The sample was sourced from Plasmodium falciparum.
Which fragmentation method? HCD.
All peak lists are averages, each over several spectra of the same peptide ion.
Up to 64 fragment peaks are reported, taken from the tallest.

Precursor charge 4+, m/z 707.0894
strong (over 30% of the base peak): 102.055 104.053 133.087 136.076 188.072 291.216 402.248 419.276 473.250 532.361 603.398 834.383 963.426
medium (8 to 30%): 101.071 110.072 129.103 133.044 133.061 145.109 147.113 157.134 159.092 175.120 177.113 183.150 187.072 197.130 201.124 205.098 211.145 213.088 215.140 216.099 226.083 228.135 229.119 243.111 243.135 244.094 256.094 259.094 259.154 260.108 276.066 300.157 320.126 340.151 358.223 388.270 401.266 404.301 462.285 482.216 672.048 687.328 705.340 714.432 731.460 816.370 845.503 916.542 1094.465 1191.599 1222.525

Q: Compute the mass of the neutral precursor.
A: 2824.328 Da [(m/z − 1.00728) × 4].

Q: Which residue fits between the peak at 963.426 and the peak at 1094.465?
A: Difference 131.039, in line with methionine (M) (residue mass 131.040).

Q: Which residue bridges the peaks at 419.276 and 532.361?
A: The gap equals 113.085 and corresponds to leucine or isoleucine (L/I), which has a residue mass of 113.084.

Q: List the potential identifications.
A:
1. (+144.10)-NVDMTEEMQIDAIDC(+57.02)ANQALQK(+144.10) (prob. 99%)

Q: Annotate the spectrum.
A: y1 291.216, b7 963.426, y3 532.361, b3 473.250, y4 603.398, b6 834.383, M immonium 104.053, y2 419.276, y2-NH3 402.248, E immonium 102.055, whole tag 145.109, internal ID 229.119, b5 705.340, internal IDA 300.157, b5-H2O 687.328, internal MQ 260.108, y6 845.503, b2 358.223, y2-H2O 401.266, Q immonium 101.071, C(cam) immonium 133.044, b9 1222.525, b8 1094.465, internal ID-CO 201.124, y9 1191.599, internal EE 259.094, internal DC(+57.02) 276.066, b6-H2O 816.370, b1 259.154, y7 916.542, y5 731.460, y5-NH3 714.432, internal DA 187.072, internal NQ 243.111

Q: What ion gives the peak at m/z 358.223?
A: The peak at m/z 358.223 is the ion b2, which here means the first 2 residues (NV), charge 1+.

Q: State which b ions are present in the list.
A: b1, b2, b3, b5, b6, b7, b8 and b9.